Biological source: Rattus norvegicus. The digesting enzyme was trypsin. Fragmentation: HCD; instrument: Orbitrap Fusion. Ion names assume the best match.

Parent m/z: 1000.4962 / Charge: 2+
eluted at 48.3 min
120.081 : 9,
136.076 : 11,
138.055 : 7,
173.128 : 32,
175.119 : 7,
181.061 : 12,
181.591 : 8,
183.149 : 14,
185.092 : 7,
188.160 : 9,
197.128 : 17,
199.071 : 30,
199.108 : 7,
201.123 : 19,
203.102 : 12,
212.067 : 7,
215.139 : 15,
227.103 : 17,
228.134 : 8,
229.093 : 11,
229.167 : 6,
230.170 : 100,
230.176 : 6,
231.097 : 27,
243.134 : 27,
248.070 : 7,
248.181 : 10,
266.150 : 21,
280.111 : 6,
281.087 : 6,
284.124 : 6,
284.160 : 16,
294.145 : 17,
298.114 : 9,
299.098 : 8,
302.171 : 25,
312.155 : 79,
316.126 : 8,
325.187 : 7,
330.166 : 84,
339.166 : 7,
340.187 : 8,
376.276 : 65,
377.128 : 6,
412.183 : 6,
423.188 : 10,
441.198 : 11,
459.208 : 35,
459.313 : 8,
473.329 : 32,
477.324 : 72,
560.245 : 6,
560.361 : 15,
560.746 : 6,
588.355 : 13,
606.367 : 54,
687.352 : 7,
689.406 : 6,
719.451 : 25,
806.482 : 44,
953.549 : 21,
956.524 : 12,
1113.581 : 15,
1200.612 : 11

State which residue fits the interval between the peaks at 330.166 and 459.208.
gap=129.042; residue=glutamate (E); residue mass=129.043

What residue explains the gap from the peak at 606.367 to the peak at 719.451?
A difference of 113.084 is observed; it matches leucine or isoleucine (L/I), residue mass 113.084.

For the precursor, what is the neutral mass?
1998.978 Da. Working: subtract the proton mass 1.00728 from the m/z, then multiply by 2.

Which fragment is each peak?
y1	376.276
y2	477.324
y3	606.367
y4	719.451
y5	806.482
y6	953.549
y7	1113.581
y8	1200.612
b3	330.166
b4	459.208
y2-H2O	459.313
y3-H2O	588.355
b2-H2O	199.071
b3-H2O	312.155
b4-H2O	441.198
a3	302.171
int SL-CO	173.128
int SL	201.123
int ET-CO	203.102
int LE-CO	215.139
int IN	228.134
int NN	229.093
int ET	231.097
int LE	243.134
int SC(+57.02)	248.070
int NNS-H2O	298.114
int NNS	316.126
imm F	120.081
cleaved tag	230.170

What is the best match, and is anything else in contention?
(+42.01)-SSLEINNSC(+57.02)FSLETK(+229.16)
ID confidence: 0.99
Runners-up: -

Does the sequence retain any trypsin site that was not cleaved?
None present.

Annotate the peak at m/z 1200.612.
Peak m/z 1200.612 -> y8: the last 8 residues (SCFSLETK), charge 1+.